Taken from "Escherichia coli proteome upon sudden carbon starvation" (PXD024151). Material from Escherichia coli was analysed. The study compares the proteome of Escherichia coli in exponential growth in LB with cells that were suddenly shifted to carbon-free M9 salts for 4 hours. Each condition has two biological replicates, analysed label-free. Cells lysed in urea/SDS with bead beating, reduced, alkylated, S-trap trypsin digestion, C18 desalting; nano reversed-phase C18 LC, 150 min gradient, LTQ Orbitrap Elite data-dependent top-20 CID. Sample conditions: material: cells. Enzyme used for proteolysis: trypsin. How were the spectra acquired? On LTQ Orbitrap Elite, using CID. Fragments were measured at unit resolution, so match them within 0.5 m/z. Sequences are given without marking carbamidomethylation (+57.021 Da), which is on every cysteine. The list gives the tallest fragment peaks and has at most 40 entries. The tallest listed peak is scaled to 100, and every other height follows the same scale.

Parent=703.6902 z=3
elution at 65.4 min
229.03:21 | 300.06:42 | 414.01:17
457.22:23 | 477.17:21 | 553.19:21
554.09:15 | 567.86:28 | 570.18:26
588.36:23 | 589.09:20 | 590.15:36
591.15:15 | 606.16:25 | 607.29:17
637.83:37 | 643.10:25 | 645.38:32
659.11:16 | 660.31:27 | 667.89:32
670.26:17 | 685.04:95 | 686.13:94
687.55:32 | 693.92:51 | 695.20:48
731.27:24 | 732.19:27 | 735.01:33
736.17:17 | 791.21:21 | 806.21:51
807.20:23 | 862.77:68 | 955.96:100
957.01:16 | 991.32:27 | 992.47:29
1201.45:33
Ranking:
1. VVADLYKADAEKAEETSNR - near certain
Modified residues: none | Molecular formula: C89H145N25O34 | Monoisotopic mass: 2108.0386 Da | Precursor error: +4.8 ppm | Explained intensity: 38% | Cleavages seen: 8 of 18 | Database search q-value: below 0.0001 | Species: Escherichia coli | Precursor neutral mass: 2108.049 Da
Marked peaks:
955.96 → y17++
862.77 → y15++
806.21 → y7
637.83 → y17+++
735.01 → y6
687.55 → b13++
567.86 → y10++
606.16 → y5
643.10 → b6-H2O or b12-H2O++
807.20 → y7 isotope
588.36 → b11++
477.17 → y4
589.09 → y5-NH3
736.17 → y6 isotope